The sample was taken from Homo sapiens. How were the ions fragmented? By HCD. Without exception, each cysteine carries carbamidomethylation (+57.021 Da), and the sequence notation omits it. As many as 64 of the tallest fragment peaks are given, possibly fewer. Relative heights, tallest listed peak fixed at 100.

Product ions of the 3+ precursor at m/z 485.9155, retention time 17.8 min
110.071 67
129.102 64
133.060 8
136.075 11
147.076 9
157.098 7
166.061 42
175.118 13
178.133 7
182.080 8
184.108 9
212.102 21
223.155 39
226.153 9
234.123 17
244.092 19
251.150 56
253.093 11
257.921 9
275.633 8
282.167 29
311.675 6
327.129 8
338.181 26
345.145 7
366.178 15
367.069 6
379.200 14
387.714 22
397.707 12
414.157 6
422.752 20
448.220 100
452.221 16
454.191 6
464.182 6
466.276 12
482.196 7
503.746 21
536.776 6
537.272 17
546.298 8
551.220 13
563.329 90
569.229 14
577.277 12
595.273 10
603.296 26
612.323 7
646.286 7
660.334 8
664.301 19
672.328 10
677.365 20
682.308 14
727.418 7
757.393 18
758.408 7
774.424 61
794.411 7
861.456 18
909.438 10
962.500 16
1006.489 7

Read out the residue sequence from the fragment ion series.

Given a precursor m/z of 485.9155 and a charge of 3+, the neutral mass equals 1454.725 Da.

y-ion ladder, read starting at the C-terminus, from H2O plus a proton (19.018):
y1 175.118: +156.100 = R
y2 338.181: +163.063 = Y
y3 466.276: +128.095 = K
y4 563.329: +97.053 = P
y5 677.365: +114.036 = N
y6 774.424: +97.059 = P
y7 861.456: +87.032 = S
y8 962.500: +101.044 = T
Spacing between the final y ion and MH+: 493.23 = a stretch of undetermined residues

b ions: N-terminus first, starting mass one proton (1.007):
b2 251.150: +250.143 = a gap consistent with H + L/I
b3 366.178: +115.028 = D
b? 682.308: +316.130 = a gap consistent with C(+57.02) + R

Joining the ladders at b 366.178 and y 962.500: 128.06 = Q

The steps fix {250.143}DQTSPNPKYR, where a mass stands for residues that they leave open.

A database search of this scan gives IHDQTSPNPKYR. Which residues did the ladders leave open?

IH accounts for the 250.143 gap (calc. 250.143).
Whole peptide: calculated 1454.727 Da, measured 1454.725.

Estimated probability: 0.99
Annotated peaks:
110.071	imm. H
136.075	imm. Y
175.118	y1
184.108	PN-CO internal
212.102	PN internal
223.155	a2
226.153	PK internal
244.092	DQ internal
251.150	b2
253.093	HD internal
282.167	y4^2
338.181	y2
366.178	b3
379.200	y6-NH3^2
387.714	y6^2
448.220	y11^3
466.276	y3
482.196	HDQT internal
536.776	y9-H2O^2
537.272	y9-NH3^2
546.298	y4-NH3
563.329	y4
577.277	b5-H2O
603.296	y10^2
664.301	b6-H2O
677.365	y5
682.308	b6
757.393	y6-NH3
774.424	y6
861.456	y7
962.500	y8